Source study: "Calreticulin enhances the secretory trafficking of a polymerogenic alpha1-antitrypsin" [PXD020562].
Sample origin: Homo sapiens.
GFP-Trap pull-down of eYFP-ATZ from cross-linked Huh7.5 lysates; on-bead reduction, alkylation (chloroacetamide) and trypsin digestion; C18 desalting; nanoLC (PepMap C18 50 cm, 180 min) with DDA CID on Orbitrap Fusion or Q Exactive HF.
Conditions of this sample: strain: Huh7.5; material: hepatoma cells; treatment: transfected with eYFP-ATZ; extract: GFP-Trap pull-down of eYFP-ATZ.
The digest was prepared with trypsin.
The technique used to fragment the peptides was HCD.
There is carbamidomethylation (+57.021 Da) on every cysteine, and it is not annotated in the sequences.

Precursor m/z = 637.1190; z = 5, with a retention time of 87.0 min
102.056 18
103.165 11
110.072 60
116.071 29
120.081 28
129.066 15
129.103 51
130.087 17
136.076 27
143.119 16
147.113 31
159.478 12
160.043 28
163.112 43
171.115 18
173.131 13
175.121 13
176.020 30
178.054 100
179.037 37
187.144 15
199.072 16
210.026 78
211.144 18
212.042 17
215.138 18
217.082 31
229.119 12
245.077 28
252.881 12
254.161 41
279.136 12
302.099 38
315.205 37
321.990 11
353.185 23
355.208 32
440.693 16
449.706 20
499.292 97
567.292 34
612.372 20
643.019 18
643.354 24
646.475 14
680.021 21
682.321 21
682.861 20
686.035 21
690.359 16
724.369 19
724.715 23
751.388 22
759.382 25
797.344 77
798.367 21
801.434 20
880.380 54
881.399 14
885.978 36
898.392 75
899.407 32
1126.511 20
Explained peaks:
147.113  y1
315.205  y3
499.292  y5
612.372  y6
682.861  y13(2+)
751.388  y14(2+)
885.978  y17(2+)
643.019  y19(3+)
686.035  y20(3+)
724.369  y21(3+)
254.161  b2
355.208  b3
567.292  b5
682.321  b6
797.344  b7
898.392  b8
449.706  b8(2+)
1126.511  b10
129.103  y1-H2O
130.087  y1-NH3
880.380  b8-H2O
440.693  b8-H2O(2+)
143.119  internal-GL-CO
171.115  internal-GL
187.144  internal-TL-CO
199.072  internal-DT-H2O
211.144  internal-IP
215.138  internal-TL
217.082  internal-DT
229.119  internal-LD
245.077  internal-DE
302.099  internal-DEG
353.185  internal-PSPA
102.056  immonium E
110.072  immonium H
643.354  y19(3+)+i
Possible identities:
1. RPTPN(deam)DDTLDEGVGLVHSNIATEHIPSPAK | 95%
Error: -3.2 ppm | Share of listed intensity explained: 61% | Cleavages seen: 16 of 29 | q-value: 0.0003 | From protein: Hydroxymethylglutaryl-CoA synthase, cytoplasmic (HMGCS1, Q01581) | Protein positions: 469-498 | Organism: Homo sapiens | Order taken from the database: R1-P2, P4-N5, G12-V13, G14-V16, S18-H24, P26-S27, P28-A29